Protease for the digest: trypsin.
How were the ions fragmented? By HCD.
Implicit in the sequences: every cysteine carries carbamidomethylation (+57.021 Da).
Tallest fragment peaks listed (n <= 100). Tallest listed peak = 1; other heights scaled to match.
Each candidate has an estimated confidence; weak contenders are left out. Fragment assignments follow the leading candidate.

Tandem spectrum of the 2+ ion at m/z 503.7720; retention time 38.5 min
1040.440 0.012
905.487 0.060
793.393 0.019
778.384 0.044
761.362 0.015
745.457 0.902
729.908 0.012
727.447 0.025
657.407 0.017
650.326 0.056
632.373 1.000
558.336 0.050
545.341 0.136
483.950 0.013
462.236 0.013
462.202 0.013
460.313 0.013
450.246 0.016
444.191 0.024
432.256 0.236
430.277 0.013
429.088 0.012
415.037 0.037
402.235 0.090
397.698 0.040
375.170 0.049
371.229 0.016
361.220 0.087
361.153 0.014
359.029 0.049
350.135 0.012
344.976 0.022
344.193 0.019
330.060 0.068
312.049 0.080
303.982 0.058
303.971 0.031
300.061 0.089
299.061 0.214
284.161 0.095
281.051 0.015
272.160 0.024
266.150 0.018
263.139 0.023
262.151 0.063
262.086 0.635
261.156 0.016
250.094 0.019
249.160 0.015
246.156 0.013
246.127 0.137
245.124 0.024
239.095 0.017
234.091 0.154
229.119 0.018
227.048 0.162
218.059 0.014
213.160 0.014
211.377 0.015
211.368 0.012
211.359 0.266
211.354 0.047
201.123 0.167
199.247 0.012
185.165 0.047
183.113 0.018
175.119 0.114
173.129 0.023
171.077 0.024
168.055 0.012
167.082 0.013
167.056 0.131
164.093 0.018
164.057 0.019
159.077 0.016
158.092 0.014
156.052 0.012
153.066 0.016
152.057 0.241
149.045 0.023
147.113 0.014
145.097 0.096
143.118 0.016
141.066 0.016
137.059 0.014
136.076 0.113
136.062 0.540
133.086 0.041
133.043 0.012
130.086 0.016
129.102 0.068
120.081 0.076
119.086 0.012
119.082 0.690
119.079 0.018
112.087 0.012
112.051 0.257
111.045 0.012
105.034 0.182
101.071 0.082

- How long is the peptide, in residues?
  9 amino acid residues.

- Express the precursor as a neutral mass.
  1005.529 Da. Working: subtract the proton mass 1.00728 from the m/z, then multiply by 2.

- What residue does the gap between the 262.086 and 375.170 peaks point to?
  Measured gap 113.084 versus residue mass 113.084: a match to leucine or isoleucine (L/I).

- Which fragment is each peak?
  112.087: R-NH3 immonium | 133.043: C(cam) immonium | 158.092: y1-NH3 | 173.129: internal-IS-CO | 175.119: y1 | 183.113: internal-IS-H2O | 201.123: internal-IS | 234.091: a2 | 245.124: y2-NH3 | 262.086: b2 | 262.151: y2 | 272.160: internal-SLA | 344.193: y3-NH3 | 361.153: internal-CIS | 361.220: y3 | 371.229: internal-SLAV | 375.170: b3 | 432.256: y4 | 444.191: b4-H2O | 462.202: b4 | 545.341: y5 | 632.373: y6 | 727.447: y7-H2O | 745.457: y7 | 905.487: y8

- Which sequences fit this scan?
  TCISLAVSR
Estimated confidence: 99%
Alternative assignments: -

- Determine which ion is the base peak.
  The identity of the m/z 632.373 peak is y6: the last 6 residues (SLAVSR), charge 1+.

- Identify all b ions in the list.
  b2, b3 and b4.

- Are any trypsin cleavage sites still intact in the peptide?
  Count: 0.